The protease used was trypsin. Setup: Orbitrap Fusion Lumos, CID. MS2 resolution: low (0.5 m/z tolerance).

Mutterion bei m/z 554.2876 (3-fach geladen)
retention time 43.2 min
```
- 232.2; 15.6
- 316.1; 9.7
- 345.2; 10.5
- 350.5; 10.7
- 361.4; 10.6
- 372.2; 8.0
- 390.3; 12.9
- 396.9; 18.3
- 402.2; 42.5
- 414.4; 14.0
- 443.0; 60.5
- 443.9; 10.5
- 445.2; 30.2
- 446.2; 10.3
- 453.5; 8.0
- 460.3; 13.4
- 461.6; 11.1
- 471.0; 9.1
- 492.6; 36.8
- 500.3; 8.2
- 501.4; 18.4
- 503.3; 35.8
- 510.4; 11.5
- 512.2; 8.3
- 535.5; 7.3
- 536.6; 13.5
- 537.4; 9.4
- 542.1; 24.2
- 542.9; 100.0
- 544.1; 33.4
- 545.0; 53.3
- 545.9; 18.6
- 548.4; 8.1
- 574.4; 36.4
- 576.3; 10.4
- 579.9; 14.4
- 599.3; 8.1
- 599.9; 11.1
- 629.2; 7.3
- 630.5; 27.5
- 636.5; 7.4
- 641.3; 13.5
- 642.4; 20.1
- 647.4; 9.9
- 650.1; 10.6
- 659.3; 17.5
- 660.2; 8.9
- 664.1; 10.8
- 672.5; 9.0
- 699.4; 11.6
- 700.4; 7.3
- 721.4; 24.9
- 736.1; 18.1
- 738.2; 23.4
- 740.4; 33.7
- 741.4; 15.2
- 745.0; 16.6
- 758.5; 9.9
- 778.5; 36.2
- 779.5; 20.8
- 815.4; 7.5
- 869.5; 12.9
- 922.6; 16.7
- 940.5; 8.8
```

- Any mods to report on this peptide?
  Yes: oxidation on M13.

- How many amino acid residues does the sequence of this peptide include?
  The peptide has 19 residues.

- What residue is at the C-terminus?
  Arginine [R].

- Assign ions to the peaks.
  * 402.2 = y4+
* 574.4 = y6+
* 503.3 = y5+
* 630.5 = b15++
* 721.4 = y7+
* 642.4 = b8+
* 396.9 = y8++
* 922.6 = b12-H2O+
* 745.0 = y17++
* 232.2 = y2+
* 579.9 = b14++
* 869.5 = b11+
* 699.4 = b9+
* 510.4 = y11++
* 350.5 = b9++
* 361.4 = y7++
* 345.2 = y3+
* 471.0 = b12++
* 940.5 = b12+
* 500.3 = b6+
* 548.4 = precursor-H2O+++
* 453.5 = y9++
* 372.2 = b5+
* 636.5 = y14-H2O++
* 535.5 = b13-H2O++

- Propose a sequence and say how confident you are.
  ATGAAQAAGGLAM[+15.9949]ATGLGR
Confidence: confident

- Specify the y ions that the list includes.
  y2, y3, y4, y5, y6, y7, y8, y9, y11 and y17.

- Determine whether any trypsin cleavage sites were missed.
  None were missed.